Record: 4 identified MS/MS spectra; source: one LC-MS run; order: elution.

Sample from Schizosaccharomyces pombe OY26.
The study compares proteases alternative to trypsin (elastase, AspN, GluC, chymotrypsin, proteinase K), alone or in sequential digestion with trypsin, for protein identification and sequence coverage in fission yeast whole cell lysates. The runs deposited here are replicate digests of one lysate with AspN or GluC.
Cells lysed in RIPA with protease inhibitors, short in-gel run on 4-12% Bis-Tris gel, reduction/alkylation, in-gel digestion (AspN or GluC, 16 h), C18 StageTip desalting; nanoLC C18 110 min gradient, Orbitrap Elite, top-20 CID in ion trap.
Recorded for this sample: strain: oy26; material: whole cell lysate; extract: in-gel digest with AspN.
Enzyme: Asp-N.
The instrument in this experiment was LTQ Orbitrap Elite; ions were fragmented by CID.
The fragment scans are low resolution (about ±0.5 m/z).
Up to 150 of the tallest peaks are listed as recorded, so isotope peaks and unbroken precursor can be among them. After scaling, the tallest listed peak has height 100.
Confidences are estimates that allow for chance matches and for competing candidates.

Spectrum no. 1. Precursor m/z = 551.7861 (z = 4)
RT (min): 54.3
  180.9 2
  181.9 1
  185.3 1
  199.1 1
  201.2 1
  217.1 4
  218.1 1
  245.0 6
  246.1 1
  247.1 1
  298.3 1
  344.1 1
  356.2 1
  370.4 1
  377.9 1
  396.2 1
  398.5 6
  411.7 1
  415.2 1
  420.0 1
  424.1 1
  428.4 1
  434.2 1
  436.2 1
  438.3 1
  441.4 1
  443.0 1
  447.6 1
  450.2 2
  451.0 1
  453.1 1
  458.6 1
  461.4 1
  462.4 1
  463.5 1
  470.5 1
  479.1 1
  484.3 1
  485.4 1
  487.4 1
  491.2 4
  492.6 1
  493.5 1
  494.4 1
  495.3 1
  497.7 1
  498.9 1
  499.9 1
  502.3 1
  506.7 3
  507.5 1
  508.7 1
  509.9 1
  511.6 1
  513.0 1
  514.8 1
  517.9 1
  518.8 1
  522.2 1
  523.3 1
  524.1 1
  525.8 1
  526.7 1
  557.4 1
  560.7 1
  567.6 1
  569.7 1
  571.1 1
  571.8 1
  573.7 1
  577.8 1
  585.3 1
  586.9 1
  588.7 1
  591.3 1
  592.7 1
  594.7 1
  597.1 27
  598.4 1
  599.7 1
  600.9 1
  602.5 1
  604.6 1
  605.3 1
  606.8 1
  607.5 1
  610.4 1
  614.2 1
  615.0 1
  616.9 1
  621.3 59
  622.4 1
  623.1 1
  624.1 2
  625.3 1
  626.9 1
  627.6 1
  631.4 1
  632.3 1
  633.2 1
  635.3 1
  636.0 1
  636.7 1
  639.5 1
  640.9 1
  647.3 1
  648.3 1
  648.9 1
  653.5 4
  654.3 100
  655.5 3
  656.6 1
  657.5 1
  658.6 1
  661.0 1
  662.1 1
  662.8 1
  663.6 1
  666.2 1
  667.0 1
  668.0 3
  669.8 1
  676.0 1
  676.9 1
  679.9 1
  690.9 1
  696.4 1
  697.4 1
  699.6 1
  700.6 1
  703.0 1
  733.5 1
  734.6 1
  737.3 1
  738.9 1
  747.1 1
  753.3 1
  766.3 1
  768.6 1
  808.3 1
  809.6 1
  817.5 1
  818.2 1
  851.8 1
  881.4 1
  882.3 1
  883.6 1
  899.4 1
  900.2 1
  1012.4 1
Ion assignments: 491.2 y8^2 | 597.1 y10^2 +PD | 398.5 y10^3 | 653.5 y11^2 +I | 621.3 y16^3 | 654.3 y17^3 +V | 245.0 b2 +DE | 668.0 b6 | 450.2 b8^2 +AC[+57.0215] | 506.7 b9^2 +I | 217.1 a2
Proposed sequence: DEVARPAC[+57.0215]IPDSVKTRRAY
Conf.: 90%
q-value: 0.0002

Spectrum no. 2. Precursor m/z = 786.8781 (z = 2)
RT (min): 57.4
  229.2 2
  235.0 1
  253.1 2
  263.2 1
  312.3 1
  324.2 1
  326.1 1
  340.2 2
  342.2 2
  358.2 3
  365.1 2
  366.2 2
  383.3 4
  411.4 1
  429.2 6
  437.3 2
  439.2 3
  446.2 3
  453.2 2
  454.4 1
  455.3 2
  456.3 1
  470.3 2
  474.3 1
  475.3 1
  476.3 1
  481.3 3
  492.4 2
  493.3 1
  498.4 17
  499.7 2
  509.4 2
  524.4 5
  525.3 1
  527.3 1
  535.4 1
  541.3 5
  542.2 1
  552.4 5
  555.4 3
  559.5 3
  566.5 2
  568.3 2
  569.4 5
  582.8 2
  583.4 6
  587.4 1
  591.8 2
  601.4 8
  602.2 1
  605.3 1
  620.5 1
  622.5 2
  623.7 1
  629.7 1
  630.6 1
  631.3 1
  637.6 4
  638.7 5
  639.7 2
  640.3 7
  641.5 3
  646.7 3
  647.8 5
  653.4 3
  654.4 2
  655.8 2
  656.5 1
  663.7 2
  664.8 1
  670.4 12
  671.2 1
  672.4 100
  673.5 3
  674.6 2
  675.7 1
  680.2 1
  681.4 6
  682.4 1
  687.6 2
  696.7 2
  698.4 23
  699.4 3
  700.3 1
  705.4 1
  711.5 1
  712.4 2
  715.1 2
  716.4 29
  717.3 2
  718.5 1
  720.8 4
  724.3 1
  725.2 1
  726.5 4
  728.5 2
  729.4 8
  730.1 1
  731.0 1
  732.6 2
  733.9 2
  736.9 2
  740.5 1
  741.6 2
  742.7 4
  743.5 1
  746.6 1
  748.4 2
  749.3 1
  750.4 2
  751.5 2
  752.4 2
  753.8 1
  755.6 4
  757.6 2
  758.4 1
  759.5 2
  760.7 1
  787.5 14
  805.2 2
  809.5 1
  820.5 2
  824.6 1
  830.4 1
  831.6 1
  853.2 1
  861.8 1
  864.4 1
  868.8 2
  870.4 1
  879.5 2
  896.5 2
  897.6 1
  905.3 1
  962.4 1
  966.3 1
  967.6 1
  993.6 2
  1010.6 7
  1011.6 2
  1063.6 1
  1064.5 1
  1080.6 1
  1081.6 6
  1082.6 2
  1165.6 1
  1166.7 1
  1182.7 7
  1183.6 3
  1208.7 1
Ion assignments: 365.1 y3 +SMK | 640.3 y5 +FQ | 1010.6 y8 +NQK | 1081.6 y9 +A | 1182.7 y10 +T | 729.4 y12^2 +FQ | 751.5 y6-NH3 | 641.5 y5 iso1 | 1011.6 y8 iso1 | 1082.6 y9 iso1 | 1183.6 y10 iso1
Proposed sequence: DFQTANQKFQSMK
Conf.: 99%
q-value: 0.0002

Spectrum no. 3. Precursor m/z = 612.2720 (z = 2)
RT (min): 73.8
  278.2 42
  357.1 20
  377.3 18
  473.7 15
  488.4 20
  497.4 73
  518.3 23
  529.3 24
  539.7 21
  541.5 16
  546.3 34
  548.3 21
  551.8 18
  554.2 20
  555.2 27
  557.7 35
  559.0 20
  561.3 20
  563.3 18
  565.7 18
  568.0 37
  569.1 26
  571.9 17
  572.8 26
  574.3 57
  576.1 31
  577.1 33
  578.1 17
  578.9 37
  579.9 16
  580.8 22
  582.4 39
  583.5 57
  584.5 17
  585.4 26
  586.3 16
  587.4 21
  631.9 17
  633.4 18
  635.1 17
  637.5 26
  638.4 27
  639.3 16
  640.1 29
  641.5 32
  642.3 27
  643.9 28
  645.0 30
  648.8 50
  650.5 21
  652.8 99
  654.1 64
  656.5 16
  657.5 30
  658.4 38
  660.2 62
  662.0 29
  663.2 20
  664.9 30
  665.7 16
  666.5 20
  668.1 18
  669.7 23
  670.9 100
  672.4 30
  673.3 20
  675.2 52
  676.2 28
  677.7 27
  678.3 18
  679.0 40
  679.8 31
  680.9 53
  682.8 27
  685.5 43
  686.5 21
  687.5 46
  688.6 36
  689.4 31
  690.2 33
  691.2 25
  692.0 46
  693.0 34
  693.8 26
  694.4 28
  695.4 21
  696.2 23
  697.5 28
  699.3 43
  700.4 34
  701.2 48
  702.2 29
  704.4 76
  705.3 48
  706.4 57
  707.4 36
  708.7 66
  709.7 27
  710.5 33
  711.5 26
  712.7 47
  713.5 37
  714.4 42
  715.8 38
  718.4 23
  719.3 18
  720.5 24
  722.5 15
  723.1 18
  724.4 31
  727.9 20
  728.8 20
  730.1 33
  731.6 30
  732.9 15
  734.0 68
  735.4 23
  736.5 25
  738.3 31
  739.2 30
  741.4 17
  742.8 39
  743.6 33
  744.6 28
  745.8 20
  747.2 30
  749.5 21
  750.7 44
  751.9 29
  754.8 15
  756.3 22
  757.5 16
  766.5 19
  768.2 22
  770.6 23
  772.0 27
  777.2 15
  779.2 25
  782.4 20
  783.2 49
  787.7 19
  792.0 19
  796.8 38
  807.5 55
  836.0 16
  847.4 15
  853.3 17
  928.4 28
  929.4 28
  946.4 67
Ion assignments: 278.2 y2 +KM | 377.3 y3 +V | 706.4 y6 +NSQ | 807.5 y7 +T | 518.3 b4 | 847.4 b7 +NSQ | 946.4 b8 +V | 928.4 b8-H2O
Proposed sequence: DDWTNSQVKM
Conf.: 90%
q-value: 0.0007

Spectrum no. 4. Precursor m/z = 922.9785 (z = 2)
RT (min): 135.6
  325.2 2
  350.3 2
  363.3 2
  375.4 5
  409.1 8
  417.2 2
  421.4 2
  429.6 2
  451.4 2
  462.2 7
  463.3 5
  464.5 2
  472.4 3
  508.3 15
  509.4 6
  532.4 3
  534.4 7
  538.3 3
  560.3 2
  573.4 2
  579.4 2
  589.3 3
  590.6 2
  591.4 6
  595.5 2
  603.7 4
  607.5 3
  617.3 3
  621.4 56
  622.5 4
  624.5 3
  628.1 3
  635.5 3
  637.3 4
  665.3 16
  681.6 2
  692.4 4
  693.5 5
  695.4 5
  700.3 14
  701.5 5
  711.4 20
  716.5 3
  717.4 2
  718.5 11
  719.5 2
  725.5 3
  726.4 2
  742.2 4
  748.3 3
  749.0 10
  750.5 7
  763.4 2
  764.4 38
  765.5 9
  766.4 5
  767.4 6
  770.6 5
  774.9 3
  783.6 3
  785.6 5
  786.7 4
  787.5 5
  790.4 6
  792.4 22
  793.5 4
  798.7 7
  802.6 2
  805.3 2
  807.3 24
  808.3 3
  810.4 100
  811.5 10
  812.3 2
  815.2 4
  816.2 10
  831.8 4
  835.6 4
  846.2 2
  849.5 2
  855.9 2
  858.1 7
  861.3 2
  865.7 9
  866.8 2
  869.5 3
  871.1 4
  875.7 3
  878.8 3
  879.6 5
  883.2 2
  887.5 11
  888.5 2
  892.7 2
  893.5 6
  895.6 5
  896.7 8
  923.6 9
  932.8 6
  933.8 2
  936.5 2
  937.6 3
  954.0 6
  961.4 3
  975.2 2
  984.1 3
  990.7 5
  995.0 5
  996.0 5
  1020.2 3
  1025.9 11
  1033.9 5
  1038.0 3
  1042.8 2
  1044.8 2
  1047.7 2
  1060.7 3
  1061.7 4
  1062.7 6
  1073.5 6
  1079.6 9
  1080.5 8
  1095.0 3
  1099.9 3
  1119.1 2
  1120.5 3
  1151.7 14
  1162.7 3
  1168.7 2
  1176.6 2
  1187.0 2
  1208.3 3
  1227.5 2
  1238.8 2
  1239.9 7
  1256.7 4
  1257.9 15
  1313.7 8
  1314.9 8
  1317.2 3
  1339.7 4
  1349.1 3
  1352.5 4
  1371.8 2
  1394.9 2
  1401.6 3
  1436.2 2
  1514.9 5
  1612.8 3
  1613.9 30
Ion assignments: 532.4 y5 | 695.4 y6 +Y | 1256.7 y11 | 589.3 b5 | 1079.6 b9 | 1313.7 b11 +AY | 1613.9 y14-NH3 | 767.4 b7-H2O | 1080.5 b9 iso1 | 1314.9 b11 iso1
Proposed sequence: DVPYNPVFFAYSLVTL
Conf.: 90%
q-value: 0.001